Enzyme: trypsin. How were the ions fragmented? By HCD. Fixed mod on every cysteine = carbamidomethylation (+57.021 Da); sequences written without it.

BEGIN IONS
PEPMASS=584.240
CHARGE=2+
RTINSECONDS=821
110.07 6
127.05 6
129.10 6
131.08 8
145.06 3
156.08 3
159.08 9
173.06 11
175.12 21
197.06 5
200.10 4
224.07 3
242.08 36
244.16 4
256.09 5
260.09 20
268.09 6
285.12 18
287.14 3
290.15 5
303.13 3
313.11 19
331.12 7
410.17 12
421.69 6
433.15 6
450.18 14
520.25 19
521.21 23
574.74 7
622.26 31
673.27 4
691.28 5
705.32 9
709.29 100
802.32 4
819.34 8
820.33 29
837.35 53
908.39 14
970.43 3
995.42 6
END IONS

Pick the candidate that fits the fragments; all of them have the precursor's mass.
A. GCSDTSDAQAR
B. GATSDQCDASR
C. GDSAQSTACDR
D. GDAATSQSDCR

Option: C; peptide: GDSAQSTACDR.

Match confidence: 99%
Fragment annotation: 709.29 y6 | 837.35 y7 | 242.08 b3-H2O | 622.26 y5 | 820.33 y7-NH3 | 521.21 y4 | 175.12 y1 | 260.09 b3 | 313.11 b4-H2O | 908.39 y8 | 450.18 y3 | 410.17 y7-H2O 2+ | 173.06 b2 | 159.08 SA internal | 819.34 y7-H2O | 131.08 SA-CO internal | 331.12 b4 | 433.15 y3-NH3 | 995.42 y9 | 691.28 y6-H2O | 290.15 y2 | 200.10 AQ internal | 287.14 SAQ internal | 145.06 a2 | 303.13 a4